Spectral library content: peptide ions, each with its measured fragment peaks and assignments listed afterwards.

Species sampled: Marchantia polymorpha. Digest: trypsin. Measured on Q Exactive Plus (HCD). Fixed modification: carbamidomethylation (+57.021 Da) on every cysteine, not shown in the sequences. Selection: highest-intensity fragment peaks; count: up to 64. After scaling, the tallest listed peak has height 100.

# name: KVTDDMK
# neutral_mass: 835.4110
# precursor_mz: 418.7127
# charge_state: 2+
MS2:
101.108|5 "a1";
102.092|2;
104.053|8 "M immonium";
104.071|2;
120.081|3;
122.081|3;
129.102|100 "y1-H2O";
130.086|16 "y1-NH3";
147.113|38 "y1";
149.024|2;
173.092|2;
175.119|7;
183.149|16;
185.128|3;
186.634|3;
199.108|3;
200.176|2 "a2";
201.124|3 "int VT";
204.135|2;
210.160|3 "b2-H2O";
211.144|6 "b2-NH3";
215.120|1;
216.134|3;
217.082|1 "int TD";
228.170|5 "b2";
232.141|3;
234.145|12;
240.134|2;
244.166|1;
246.157|6;
260.143|5 "y2-H2O";
261.126|1 "y2-NH3";
272.161|2;
278.153|60 "y2";
305.181|4;
312.192|1 "b3-NH3";
329.219|2 "b3";
332.108|13 "int TDD";
355.209|1;
387.151|2;
393.180|10 "y3";
398.239|2;
400.255|2;
401.191|3;
409.207|5;
410.200|15 "precursor-NH3(2+)";
427.219|2 "b4-NH3";
431.177|6 "int VTDD";
444.243|3 "b4";
463.149|3 "int TDDM";
486.216|3;
508.206|4 "y4";
524.237|2;
531.278|2 "a5";
541.262|4 "b5-H2O";
542.246|10 "b5-NH3";
559.273|18 "b5";
562.219|2;
591.243|2 "y5-H2O";
609.255|41 "y5";
614.311|2;
690.311|4 "b6";
708.323|32 "y6";
718.310|2
END
Confidence in the match: very strong, 99%

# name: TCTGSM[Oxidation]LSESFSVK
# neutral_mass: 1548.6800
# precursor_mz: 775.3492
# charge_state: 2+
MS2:
101.071|8;
119.082|100;
119.089|7;
129.102|16 "y1-H2O";
130.086|17 "y1-NH3";
136.076|13;
143.081|18;
145.097|8;
147.113|33 "y1";
171.075|18;
199.107|6;
213.086|11;
226.155|8;
227.048|27;
228.133|20;
230.113|18;
234.090|31 "a2";
246.182|14 "y2";
248.160|9;
254.114|9;
262.085|88 "b2";
272.124|37;
299.139|7;
314.134|7;
327.131|11;
333.212|21 "y3";
348.155|23 "int SM[Oxidation]L";
363.133|19 "b3";
371.102|7;
372.261|12;
391.196|7;
417.179|22;
432.174|7;
445.176|17;
449.205|7;
480.280|16 "y4";
510.774|7;
546.222|21;
567.315|25 "y5";
612.812|6 "y12-CH4SO(2+)";
635.802|31 "y12-H2O(2+)";
644.805|16 "y12(2+)";
670.319|7;
696.356|19 "y6";
720.836|12;
724.819|10 "y13(2+)";
743.348|9 "precursor-CH4SO(2+)";
757.320|8;
766.344|14 "precursor-H2O(2+)";
783.255|6;
783.386|60 "y7";
896.470|34 "y8";
979.504|6 "y9-CH4SO";
1043.504|21 "y9";
1066.542|11 "y10-CH4SO";
1123.565|32 "y11-CH4SO";
1124.553|6;
1130.528|16 "y10";
1187.561|55 "y11";
1224.606|45 "y12-CH4SO";
1270.584|11 "y12-H2O";
1288.606|70 "y12";
1289.593|15;
1298.581|7
END
Confidence in the match: very strong, 99%

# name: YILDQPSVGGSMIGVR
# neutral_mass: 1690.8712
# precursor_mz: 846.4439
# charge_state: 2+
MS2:
101.071|9 "Q immonium";
102.056|4;
117.730|5;
120.081|9;
129.102|7;
130.087|4;
136.075|21 "Y immonium";
147.113|8;
175.119|11 "y1";
183.112|6;
185.093|3 "int PS";
199.181|5 "int IL-CO";
200.140|5;
201.123|9 "int LD-CO";
211.108|4;
212.104|5;
215.139|3;
216.097|8 "int DQ-CO";
227.176|5 "int IL";
228.134|11;
229.118|11 "int LD";
244.092|8 "int DQ";
245.077|4;
246.144|6;
248.162|3;
249.159|46 "a2";
252.134|3;
277.154|43 "b2";
313.188|3;
327.204|4;
331.206|6 "y3";
344.149|3;
357.176|18 "int LDQ";
390.238|6 "b3";
407.159|5;
505.265|10 "b4";
520.241|8;
521.244|9;
522.299|6;
530.283|9 "y11(2+)";
585.307|9 "y12-H2O(2+)";
620.318|6;
633.332|4;
719.385|6 "y7";
733.404|5;
752.392|5;
776.408|29 "y8";
814.425|6;
829.454|5;
875.480|7 "y9";
962.503|9 "y10";
977.507|9;
979.525|3;
1023.587|4;
1035.569|3;
1059.560|100 "y11";
1123.580|5;
1124.568|6;
1170.599|5 "y12-NH3";
1187.626|12 "y12";
1205.645|4;
1302.642|17 "y13";
1341.661|5;
1415.723|10 "y14"
END
Confidence in the match: very strong, 99%

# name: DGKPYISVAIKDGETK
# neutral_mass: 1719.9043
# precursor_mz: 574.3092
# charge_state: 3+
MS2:
120.081|7;
129.102|100 "y1-H2O";
130.086|6 "y1-NH3";
136.075|5 "Y immonium";
143.118|2;
147.112|10 "y1";
157.133|4 "int AI-CO";
159.112|3;
175.086|5;
175.119|4;
185.128|3 "int AI";
186.123|14 "int GK";
196.107|5;
201.123|2 "int IS";
230.149|2 "y2-H2O";
233.128|16 "int PY-CO";
238.118|2;
248.160|18 "y2";
257.129|3;
261.122|26 "int PY";
265.128|4;
283.139|16 "b3-H2O";
301.148|5 "b3";
306.158|4;
334.153|3;
339.176|3 "y6(2+)";
372.188|3 "b7-H2O(2+)";
374.206|9 "int PYI";
395.717|3 "y7(2+)";
429.212|2;
430.192|3 "int KDGE";
431.237|5 "y8(2+)";
434.223|8 "y4";
443.225|3;
461.241|3 "int PYIS";
474.259|4 "y13(3+)";
516.959|3 "y14(3+)";
524.285|3 "y10(2+)";
531.296|5;
542.296|3;
549.250|11 "y5";
561.260|4 "b5";
568.634|4 "precursor-NH3(3+)";
580.829|5 "y11(2+)";
613.330|2;
614.323|2;
631.340|3 "int PYISVA";
651.289|2;
662.363|4 "y12(2+)";
674.350|4 "b6";
677.344|16 "y6";
701.876|2 "y13-H2O(2+)";
710.885|39 "y13(2+)";
717.367|3;
743.369|5 "b7-H2O";
761.381|6 "b7";
790.425|9 "y7";
814.349|7;
860.449|4 "b8";
861.465|20 "y8";
931.489|5 "b9";
960.532|4 "y9";
1047.565|15 "y10";
1160.649|8 "y11"
END
Confidence in the match: very strong, 99%

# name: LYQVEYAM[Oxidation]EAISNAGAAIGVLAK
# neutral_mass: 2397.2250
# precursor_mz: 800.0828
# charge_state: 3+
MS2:
101.071|38 "Q immonium";
102.055|33 "E immonium";
110.071|16;
120.081|49;
129.102|21 "y1-H2O";
130.065|24;
130.086|14 "y1-NH3";
136.075|100 "Y immonium";
147.112|38 "y1";
159.091|76;
170.059|15;
175.118|23;
200.101|14 "int AGA";
201.123|34 "y2-NH3";
211.145|15;
215.139|24;
216.096|19;
218.149|18 "y2";
228.134|14;
248.160|16;
249.159|44 "a2";
277.085|14;
277.154|24 "b2";
292.129|18;
316.128|28;
331.233|24 "y3";
348.122|40 "int AM[Oxidation]E";
383.228|16;
392.184|13;
405.211|40 "b3";
451.667|14;
487.322|34 "y5";
504.285|13;
507.730|15;
511.185|16 "int EYAM[Oxidation]";
594.241|24;
600.406|27 "y6";
611.199|14;
633.321|16 "b5";
662.342|18;
671.438|33 "y7";
739.259|42;
739.395|23;
742.482|15 "y8";
796.417|88;
797.408|27;
801.823|13;
867.460|67;
870.537|28 "y10";
902.324|57;
933.969|18;
934.955|17;
1001.380|94;
1005.511|14;
1054.588|14 "y12-NH3";
1071.606|47 "y12";
1082.533|29;
1096.460|16;
1143.498|17 "b9";
1187.464|16;
1214.538|20 "b10";
1215.537|24 "b10 isotope";
1283.661|14;
1397.642|21
END
Confidence in the match: very strong, 99%

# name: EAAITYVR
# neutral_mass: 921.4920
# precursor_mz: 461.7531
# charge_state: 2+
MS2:
101.071|4;
102.055|7 "a1";
115.087|14 "int AA-CO";
120.081|9;
129.102|7;
130.086|4;
131.081|20;
136.075|8 "Y immonium";
143.081|11 "int AA";
143.118|3;
147.112|9;
155.081|12;
157.133|34 "int AI-CO";
158.092|4 "y1-NH3";
159.076|21;
167.055|5;
173.092|19 "a2";
175.118|27 "y1";
183.076|10 "b2-H2O";
185.092|2;
185.128|8 "int AI";
185.164|3;
187.144|29 "int IT-CO";
191.117|4;
201.086|14 "b2";
201.123|2;
215.138|9 "int IT";
217.098|6;
219.112|3;
226.118|6;
228.132|3;
229.118|3;
230.113|6;
254.112|6 "b3-H2O";
257.160|7 "y2-NH3";
258.143|3;
265.118|4 "int TY";
272.124|8 "b3";
274.186|7 "y2";
275.169|3;
286.175|3 "int AIT";
339.202|10;
352.708|3 "y6-H2O(2+)";
359.027|28;
390.679|3;
429.088|15;
437.203|4;
437.258|19;
445.207|3;
468.246|3 "b5-H2O";
475.290|4;
510.252|3;
521.272|3 "y4-NH3";
538.297|100 "y4";
546.323|8;
552.239|10;
651.380|23 "y5";
667.266|29;
693.392|8;
709.350|15;
722.417|26 "y6";
737.318|8;
764.428|10;
780.349|9
END
Confidence in the match: very strong, 98%